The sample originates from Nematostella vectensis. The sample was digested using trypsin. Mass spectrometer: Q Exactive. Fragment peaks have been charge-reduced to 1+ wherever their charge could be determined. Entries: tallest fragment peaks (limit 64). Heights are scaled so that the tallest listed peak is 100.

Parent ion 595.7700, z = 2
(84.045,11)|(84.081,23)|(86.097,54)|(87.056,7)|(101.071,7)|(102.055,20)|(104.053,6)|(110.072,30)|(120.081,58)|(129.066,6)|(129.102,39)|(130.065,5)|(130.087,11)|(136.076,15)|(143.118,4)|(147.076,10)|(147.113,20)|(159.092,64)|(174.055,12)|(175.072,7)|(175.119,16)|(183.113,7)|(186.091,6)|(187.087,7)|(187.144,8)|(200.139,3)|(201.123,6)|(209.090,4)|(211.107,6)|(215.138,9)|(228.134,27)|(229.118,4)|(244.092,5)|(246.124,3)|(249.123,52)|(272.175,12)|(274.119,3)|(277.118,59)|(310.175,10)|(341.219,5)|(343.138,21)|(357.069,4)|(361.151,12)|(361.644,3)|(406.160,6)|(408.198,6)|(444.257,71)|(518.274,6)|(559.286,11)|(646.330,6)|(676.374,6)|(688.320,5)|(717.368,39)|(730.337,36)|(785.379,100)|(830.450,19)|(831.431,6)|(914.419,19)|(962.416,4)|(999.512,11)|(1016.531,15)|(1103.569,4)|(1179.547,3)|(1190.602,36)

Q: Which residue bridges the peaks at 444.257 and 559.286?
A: The residue matching the gap of 115.029 is aspartate (D), residue mass 115.027.

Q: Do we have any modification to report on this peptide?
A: No, there is none to report.

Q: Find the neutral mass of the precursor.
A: By the relation M = (m/z − 1.00728) × 2, M is 1189.525 Da.

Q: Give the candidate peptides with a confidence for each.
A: FEEPEDPATR (0.99)

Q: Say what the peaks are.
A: 84.05 (E-H2O immonium), 102.06 (E immonium), 120.08 (F immonium), 175.12 (y1), 249.12 (a2), 277.12 (b2), 406.16 (b3), 444.26 (y4), 559.29 (y5), 688.32 (y6), 785.38 (y7), 914.42 (y8)

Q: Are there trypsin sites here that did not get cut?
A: The peptide contains none.

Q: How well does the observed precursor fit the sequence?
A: By calculation the m/z is 595.7698, which means an error of +0.3 ppm.